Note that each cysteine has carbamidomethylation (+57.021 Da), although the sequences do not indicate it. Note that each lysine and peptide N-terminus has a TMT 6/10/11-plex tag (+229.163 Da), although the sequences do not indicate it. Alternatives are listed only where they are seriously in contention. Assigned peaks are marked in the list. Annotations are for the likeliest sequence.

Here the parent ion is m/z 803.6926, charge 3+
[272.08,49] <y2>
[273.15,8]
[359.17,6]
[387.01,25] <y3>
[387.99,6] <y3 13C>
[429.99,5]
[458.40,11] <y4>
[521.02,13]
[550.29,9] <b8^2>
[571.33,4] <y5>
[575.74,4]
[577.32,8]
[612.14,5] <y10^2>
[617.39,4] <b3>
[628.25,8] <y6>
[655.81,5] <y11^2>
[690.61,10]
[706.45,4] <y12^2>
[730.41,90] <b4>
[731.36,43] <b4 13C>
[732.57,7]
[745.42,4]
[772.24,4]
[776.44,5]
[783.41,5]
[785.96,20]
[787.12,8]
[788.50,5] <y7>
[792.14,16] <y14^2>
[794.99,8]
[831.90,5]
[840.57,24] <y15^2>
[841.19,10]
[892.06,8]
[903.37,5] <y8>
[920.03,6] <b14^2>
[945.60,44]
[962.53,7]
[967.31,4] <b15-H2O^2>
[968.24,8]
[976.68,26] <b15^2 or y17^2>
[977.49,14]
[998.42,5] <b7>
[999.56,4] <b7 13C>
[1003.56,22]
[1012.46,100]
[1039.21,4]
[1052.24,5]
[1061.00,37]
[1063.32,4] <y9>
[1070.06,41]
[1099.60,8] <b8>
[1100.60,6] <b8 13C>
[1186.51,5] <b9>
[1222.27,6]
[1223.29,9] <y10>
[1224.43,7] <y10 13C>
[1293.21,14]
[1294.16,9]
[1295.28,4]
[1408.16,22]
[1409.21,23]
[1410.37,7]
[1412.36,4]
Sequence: VQCIPGNTSCCDCGLADPR (confidence 0.99)
Modified residues: only the fixed ones | Backbone bonds with an ion: 14 of 18 | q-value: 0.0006 | From protein: Arf-GAP with coiled-coil, ANK repeat and PH domain-containing protein 2 (Acap2, Q6ZQK5) | Observed mass: 2408.056 Da

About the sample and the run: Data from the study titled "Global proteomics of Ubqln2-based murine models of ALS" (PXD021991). Organisms in this study: Homo sapiens and Mus musculus. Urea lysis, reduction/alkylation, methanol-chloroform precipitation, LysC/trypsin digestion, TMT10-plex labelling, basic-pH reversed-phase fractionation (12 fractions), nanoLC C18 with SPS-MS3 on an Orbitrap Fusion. Experimental condition: material: hippocampus; tmt channels: Ubqln2 knockout and wild type littermates mixed; method: TMT10-plex SPS-MS3, Orbitrap Fusion; fraction: 2. The sample was digested using trypsin. Precursors were fragmented using CID. MS2 resolution: low (0.5 m/z tolerance).